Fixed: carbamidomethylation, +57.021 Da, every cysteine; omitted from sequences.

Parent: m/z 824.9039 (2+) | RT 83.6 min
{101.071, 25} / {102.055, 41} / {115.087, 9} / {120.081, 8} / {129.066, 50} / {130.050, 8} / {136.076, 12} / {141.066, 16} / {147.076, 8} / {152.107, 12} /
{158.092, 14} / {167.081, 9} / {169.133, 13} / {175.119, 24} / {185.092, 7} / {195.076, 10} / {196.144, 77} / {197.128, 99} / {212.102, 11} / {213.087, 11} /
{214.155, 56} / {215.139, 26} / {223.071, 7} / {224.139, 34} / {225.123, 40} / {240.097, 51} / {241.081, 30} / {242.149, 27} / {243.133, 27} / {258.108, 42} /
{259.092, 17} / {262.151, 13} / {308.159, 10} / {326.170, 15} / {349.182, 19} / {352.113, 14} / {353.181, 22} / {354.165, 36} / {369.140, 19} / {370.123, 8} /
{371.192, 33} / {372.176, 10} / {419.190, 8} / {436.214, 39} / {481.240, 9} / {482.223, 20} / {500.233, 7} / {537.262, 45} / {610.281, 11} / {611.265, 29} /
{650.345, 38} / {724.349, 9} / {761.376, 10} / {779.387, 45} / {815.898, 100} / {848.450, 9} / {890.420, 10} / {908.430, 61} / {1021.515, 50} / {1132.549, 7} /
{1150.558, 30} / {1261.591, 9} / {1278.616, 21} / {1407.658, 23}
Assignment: QLEQELEELTSSSR
P(correct): 99%
Modified residues: none
Chemical formula: C67H113N19O29
Precursor mass error: -1.2 ppm
Backbone bonds with an ion: 12 of 13
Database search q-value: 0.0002
Peak assignments: 101.071 [a1], 102.055 [E immonium], 158.092 [y1-NH3], 175.119 [y1], 197.128 [int. LT-H2O], 214.155 [a2], 215.139 [int. LT], 224.139 [b2-H2O], 225.123 [b2-NH3], 240.097 [int. EQ-H2O], 241.081 [int. EE-H2O], 242.149 [b2], 243.133 [int. LE], 258.108 [int. EQ], 259.092 [int. EE], 262.151 [y2], 349.182 [y3], 353.181 [b3-H2O], 354.165 [b3-NH3], 371.192 [b3], 372.176 [int. ELE], 419.190 [y4-NH3], 436.214 [y4], 481.240 [b4-H2O], 482.223 [b4-NH3], 500.233 [int. LEQE], 537.262 [y5], 610.281 [b5-H2O], 611.265 [b5-NH3], 650.345 [y6], 724.349 [b6-NH3], 761.376 [y7-H2O], 779.387 [y7], 815.898 [parent-H2O++], 890.420 [y8-H2O], 908.430 [y8], 1021.515 [y9], 1132.549 [y10-H2O], 1150.558 [y10], 1261.591 [y11-NH3], 1278.616 [y11], 1407.658 [y12]

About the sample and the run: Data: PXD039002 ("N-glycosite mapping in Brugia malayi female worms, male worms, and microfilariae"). Sample source (organism): Brugia malayi. Sample details: material: microfilariae; time: microfilariae; treatment: PNGase F deglycosylation in 18O water; extract: total tryptic peptides (no enrichment). Proteins were subjected to digestion with trypsin. Precursors were fragmented using HCD; instrument: Q Exactive.